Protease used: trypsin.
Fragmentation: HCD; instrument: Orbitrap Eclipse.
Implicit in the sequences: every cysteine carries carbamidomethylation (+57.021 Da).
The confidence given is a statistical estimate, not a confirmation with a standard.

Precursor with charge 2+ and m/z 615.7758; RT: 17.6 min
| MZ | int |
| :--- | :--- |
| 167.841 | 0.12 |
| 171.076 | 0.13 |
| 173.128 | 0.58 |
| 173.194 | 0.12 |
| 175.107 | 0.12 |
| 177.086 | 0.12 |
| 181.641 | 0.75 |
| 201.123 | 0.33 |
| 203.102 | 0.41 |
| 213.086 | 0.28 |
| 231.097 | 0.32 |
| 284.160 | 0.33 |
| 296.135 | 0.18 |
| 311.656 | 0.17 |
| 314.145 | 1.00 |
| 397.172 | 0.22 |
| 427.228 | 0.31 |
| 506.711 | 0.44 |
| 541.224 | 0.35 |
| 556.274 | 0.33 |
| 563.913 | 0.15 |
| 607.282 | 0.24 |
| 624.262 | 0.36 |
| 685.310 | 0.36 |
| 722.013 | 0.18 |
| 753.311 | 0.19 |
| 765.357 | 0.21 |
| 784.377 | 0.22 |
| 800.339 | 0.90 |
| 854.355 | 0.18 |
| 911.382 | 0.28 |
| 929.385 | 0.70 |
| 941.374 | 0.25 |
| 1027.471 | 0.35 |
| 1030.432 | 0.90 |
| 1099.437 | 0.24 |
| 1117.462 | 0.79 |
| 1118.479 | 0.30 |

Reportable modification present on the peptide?
No modification to report.

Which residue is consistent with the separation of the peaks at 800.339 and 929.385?
A difference of 129.046 is observed; it matches glutamate (E), residue mass 129.043.

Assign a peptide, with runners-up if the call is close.
LSTEDEEIHSA (0.99)

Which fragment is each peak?
177.086 → y2
314.145 → y3
427.228 → y4
556.274 → y5
685.310 → y6
800.339 → y7
929.385 → y8
1030.432 → y9
1117.462 → y10
201.123 → b2
296.135 → y3-18
911.382 → y8-18
506.711 → y9-18^2
1099.437 → y10-18
284.160 → b3-18
173.128 → a2
203.102 → int(TE-28)
213.086 → int(TE-18)
231.097 → int(TE)

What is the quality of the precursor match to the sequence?
Calculation gives m/z 615.7779, hence an error of -3.4 ppm.